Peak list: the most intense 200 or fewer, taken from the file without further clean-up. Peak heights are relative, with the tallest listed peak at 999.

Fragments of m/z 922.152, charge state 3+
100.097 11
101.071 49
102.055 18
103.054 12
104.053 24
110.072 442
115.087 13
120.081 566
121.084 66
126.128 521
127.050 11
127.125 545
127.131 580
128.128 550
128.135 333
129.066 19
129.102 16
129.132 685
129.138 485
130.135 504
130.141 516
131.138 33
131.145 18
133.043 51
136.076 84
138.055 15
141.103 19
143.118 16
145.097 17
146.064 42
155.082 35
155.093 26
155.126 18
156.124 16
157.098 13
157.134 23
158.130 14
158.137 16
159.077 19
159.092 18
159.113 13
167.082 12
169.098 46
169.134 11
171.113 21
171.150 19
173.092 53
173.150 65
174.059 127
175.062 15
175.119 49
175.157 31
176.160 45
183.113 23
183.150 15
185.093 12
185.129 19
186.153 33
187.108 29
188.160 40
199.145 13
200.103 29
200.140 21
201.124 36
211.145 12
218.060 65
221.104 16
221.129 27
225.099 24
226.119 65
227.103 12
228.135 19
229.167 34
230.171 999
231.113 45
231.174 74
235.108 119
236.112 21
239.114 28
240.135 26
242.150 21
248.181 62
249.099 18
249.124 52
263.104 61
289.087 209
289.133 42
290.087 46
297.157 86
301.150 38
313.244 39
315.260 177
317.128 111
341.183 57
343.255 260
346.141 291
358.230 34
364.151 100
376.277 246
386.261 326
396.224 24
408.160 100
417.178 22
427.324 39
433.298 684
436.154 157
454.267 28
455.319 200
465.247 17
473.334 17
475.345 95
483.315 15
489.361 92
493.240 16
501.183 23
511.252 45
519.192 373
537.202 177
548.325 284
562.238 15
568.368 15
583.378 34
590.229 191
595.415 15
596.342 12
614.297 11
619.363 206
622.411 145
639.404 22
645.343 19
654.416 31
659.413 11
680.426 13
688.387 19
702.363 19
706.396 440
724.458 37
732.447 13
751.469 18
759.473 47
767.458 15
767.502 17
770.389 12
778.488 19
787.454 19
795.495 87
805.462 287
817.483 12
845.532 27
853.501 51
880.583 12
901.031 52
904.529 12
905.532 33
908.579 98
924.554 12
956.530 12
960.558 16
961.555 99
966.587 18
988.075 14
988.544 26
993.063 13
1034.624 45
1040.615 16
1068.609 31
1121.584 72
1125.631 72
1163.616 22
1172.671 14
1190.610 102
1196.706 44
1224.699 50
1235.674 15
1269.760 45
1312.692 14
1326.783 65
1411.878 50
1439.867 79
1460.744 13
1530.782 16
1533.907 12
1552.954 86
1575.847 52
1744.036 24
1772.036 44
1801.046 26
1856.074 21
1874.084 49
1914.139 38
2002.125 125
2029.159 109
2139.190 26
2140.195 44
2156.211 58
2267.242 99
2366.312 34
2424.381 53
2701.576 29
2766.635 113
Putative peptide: [Acetyl]-MDFTAQPK[TMT6plex]PATALC[Carbamidomethyl]GVVSADGK[TMT6plex], probability 0.99
PTMs: acetylation on the N-terminus, a TMT 6/10/11-plex tag on K8, carbamidomethylation on C14 and a TMT 6/10/11-plex tag on K22 | Elemental formula: C115[13C]8H200N28[15N]2O37S2 | Theoretical neutral mass: 2763.4341 Da | Cleavages seen: 16 of 21 | Source protein: Sister chromatid cohesion protein PDS5 homolog A (PDS5A, Q29RF7) | Measured neutral mass: 2763.434 Da | Stretches of unproven order: A5-Q6, P7-K8, P9-A12
Peaks accounted for:
376.277: y_1
433.298: y_2
548.325: y_3
619.363: y_4
706.396: y_5
805.462: y_6
904.529: y_7
961.555: y_8
1121.584: y_9
2029.159: y_16
174.059: b_1
289.087: b_2
436.154: b_3
537.202: b_4
1190.610: b_8
1530.782: b_12
688.387: y_5-H2O
787.454: y_6-H2O
2139.190: y_17-H2O
2140.195: y_17-NH3
519.192: b_4-H2O
590.229: b_5-H2O
146.064: a_1
408.160: a_3
129.102: int GV-CO
141.103: int PA-CO
145.097: int TA-CO
155.082: int TA-H2O
157.098: int GV
157.134: int AL-CO
159.077: int SA
159.113: int VS-CO
169.098: int PA
171.150: int VV-CO
173.092: int TA
185.129: int AL
187.108: int VS
199.145: int VV
200.103: int AQ
218.060: int C[Carbamidomethyl]G
221.129: int FT-CO
226.119: int QP
231.113: int FT-H2O
235.108: int DF-CO
249.124: int FT
263.104: int DF
297.157: int AQP
301.150: int TAQ
317.128: int C[Carbamidomethyl]GV
341.183: int PATA
346.141: int DFT-H2O
364.151: int DFT
427.324: int PK[TMT6plex]-CO
454.267: int PATAL
455.319: int PK[TMT6plex]
583.378: int QPK[TMT6plex]
614.297: int PATALC[Carbamidomethyl]
654.416: int AQPK[TMT6plex]
680.426: int QPK[TMT6plex]P
724.458: int PK[TMT6plex]PAT
795.495: int PK[TMT6plex]PATA
101.071: immonium Q
104.053: immonium M
120.081: immonium F
133.043: immonium C(cam)
230.171: whole tag
126.128: reporter ion
127.125: reporter ion
127.131: reporter ion
128.128: reporter ion
128.135: reporter ion
129.132: reporter ion
129.138: reporter ion
130.135: reporter ion
130.141: reporter ion
131.138: reporter ion
131.145: reporter ion
121.084: immonium F iso1
175.062: b_1 iso1
231.174: whole tag iso1
236.112: int DF-CO iso1
290.087: b_2 iso1

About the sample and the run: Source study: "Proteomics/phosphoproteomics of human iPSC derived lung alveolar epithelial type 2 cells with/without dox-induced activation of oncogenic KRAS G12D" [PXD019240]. Species: Homo sapiens. The sample: strain: iPSC line with NKX2-1 GFP and SFTPC tdTomato reporters; material: iPSC-derived alveolar epithelial type 2 cells; genotype: doxycycline-inducible KRAS G12D in AAVS1; extract: whole proteome; tmt mix: doxycycline vs vehicle. Peptides were generated by digestion with trypsin. Recorded on Q Exactive HF-X. These are deconvoluted peaks, so an ion of higher charge, the precursor included, can appear at its 1+ m/z.